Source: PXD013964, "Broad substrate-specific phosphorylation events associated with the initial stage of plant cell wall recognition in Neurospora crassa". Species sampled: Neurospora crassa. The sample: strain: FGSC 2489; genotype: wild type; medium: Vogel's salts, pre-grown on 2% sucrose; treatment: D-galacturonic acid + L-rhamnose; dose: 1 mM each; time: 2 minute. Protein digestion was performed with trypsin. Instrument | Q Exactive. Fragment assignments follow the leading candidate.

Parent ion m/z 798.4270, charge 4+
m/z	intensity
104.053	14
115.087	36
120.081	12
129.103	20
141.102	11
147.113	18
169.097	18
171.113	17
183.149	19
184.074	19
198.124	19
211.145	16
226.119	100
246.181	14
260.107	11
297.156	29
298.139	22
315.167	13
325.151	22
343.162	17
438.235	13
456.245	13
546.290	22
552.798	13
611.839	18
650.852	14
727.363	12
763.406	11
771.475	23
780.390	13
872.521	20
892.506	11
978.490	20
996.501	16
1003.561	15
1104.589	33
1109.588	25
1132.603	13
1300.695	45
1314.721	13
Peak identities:
- y1+ +K, 147.113
- y2+ +V, 246.181
- y7+, 771.475
- y8+ +T, 872.521
- y9+ +M, 1003.561
- y10+ +E, 1132.603
- y12+ +PA, 1300.695
- y12++, 650.852
- y14++ +PQ, 763.406
- b4+, 343.162
- b5+ +L, 456.245
- b8+ +GDV, 727.363
- b11+ +APT, 996.501
- b12+ +I, 1109.588
- y1-H2O+, 129.103
- b4-H2O+, 325.151
- b5-H2O+, 438.235
- b9-H2O+, 780.390
- b11-H2O+, 978.490
- a4+, 315.167
- internal AP-CO, 141.102
- internal AP, 169.097
- internal LG, 171.113
- internal LP-CO, 183.149
- internal PQ-CO, 198.124
- internal LP, 211.145
- internal PQ, 226.119
- internal AMG, 260.107
- internal QPA, 297.156
- internal PAE, 298.139
- imm M, 104.053
Peptide: EGGVLGDVAPTILAAMGLPQPAEMTGQNLLVK, 90%
PTMs: none; Chemical formula: C140H236N36O44S2; Monoisotopic mass: 3189.6778 Da; Precursor error: +0.4 ppm; Intensity explained: 78%; Source protein: 2,3-bisphosphoglycerate-independent phosphoglycerate mutase (emp-6, Q7S5B2); Protein positions: 487-518; Organism: Neurospora crassa